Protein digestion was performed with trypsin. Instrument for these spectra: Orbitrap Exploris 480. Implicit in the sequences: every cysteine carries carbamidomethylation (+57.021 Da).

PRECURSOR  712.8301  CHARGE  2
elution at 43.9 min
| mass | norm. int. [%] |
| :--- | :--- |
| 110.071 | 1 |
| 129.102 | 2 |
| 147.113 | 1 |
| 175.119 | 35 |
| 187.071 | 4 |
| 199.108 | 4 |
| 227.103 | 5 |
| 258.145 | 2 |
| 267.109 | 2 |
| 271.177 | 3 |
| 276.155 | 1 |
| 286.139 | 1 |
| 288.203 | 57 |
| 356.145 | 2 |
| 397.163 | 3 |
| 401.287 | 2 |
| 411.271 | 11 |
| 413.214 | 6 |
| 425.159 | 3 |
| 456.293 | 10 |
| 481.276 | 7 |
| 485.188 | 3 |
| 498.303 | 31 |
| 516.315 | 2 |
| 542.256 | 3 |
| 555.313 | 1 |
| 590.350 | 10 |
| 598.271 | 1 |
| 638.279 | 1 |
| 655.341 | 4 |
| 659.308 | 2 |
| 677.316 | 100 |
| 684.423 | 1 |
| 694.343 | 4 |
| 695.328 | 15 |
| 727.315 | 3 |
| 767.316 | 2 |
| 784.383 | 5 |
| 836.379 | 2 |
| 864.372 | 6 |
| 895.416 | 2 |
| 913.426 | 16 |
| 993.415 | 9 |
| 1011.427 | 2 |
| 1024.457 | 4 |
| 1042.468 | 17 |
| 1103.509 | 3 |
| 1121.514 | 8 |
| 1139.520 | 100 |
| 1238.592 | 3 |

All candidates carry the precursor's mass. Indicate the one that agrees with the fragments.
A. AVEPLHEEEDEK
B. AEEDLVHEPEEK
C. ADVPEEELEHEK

The answer is C. Per candidate, the matched b and y ions number 3 for A, 3 for B and 13 for C.

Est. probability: 99%
Interpreted peaks:
immonium H: 110.07
y1-H2O: 129.10
y1: 147.11
b2: 187.07
internal PE-CO: 199.11
internal PE: 227.10
a3: 258.15
internal EH: 267.11
y2: 276.16
b3: 286.14
internal PEE: 356.15
y3: 413.21
internal PEEE: 485.19
y4: 542.26
internal PEEEL: 598.27
y5: 655.34
y11++: 677.32
internal PEEELE: 727.32
y6: 784.38
y7-H2O: 895.42
y7: 913.43
y8-H2O: 1024.46
y8: 1042.47
y9-H2O: 1121.51
y9: 1139.52
y10: 1238.59